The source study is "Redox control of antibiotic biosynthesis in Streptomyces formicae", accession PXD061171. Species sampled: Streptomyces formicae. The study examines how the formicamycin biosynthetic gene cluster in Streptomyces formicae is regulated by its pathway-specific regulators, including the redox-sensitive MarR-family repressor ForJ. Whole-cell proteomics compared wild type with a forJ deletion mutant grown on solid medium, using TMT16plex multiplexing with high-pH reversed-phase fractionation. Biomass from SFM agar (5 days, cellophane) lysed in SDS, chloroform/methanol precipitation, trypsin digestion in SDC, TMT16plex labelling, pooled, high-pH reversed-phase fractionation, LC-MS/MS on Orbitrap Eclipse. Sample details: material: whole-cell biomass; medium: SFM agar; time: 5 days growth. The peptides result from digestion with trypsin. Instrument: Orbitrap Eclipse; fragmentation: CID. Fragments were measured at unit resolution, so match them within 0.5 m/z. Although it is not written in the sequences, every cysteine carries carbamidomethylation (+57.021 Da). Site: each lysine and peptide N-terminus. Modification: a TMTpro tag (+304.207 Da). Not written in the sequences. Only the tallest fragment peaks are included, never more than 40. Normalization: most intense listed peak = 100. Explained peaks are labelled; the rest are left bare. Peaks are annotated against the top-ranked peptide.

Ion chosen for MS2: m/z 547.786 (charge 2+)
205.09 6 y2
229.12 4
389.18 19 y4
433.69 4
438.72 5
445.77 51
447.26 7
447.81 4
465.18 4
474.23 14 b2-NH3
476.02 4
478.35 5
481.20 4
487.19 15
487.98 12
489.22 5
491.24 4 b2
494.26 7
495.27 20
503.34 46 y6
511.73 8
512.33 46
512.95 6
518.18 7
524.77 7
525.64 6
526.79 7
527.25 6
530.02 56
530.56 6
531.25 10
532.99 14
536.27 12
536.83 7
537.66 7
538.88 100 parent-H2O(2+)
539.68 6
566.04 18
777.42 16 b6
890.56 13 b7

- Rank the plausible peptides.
  1. GETGGALDA (confidence 0.99)